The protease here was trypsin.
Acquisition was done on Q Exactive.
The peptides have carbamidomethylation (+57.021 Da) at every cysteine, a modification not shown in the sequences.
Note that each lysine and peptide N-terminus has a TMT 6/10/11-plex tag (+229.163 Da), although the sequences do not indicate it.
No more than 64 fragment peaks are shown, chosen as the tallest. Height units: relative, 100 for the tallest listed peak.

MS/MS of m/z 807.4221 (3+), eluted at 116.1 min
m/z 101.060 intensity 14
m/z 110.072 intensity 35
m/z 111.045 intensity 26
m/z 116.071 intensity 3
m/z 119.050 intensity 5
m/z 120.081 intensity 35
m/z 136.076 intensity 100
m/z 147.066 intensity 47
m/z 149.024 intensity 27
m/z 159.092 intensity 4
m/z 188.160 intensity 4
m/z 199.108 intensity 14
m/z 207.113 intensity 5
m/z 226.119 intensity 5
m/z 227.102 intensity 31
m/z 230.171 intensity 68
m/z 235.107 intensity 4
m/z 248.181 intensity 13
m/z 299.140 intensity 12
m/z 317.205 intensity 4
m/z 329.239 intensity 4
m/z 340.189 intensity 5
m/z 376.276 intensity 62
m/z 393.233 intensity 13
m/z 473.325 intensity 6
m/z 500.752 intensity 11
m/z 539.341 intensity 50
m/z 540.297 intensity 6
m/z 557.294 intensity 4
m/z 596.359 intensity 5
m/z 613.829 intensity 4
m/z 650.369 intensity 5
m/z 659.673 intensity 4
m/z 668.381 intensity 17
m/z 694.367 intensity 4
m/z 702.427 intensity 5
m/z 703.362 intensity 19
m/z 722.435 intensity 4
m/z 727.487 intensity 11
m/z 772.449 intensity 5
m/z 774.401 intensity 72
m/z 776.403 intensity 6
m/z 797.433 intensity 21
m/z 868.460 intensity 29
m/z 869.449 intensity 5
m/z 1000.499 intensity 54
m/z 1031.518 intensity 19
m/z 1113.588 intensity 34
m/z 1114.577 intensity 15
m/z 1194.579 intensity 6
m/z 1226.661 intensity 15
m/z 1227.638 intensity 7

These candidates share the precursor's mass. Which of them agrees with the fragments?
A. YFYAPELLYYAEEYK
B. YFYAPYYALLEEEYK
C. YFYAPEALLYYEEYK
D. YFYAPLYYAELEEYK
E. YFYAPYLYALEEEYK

A
Looking at matched b and y ions, we get 14 for A, 8 for B, 9 for C, 8 for D and 8 for E.

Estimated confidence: 0.99
Assigned peaks: [(120.081, "imm. F"), (136.076, "imm. Y"), (199.108, "int. PE-CO"), (207.113, "int. YA-CO"), (227.102, "int. PE"), (230.171, "intact tag"), (235.107, "int. YA"), (340.189, "int. PEL"), (376.276, "y1"), (393.233, "b1"), (539.341, "y2"), (540.297, "b2"), (650.369, "y3-H2O"), (668.381, "y3"), (703.362, "b3"), (774.401, "b4"), (797.433, "y4"), (868.460, "y5"), (1000.499, "b6"), (1031.518, "y6"), (1113.588, "b7"), (1194.579, "y7"), (1226.661, "b8")]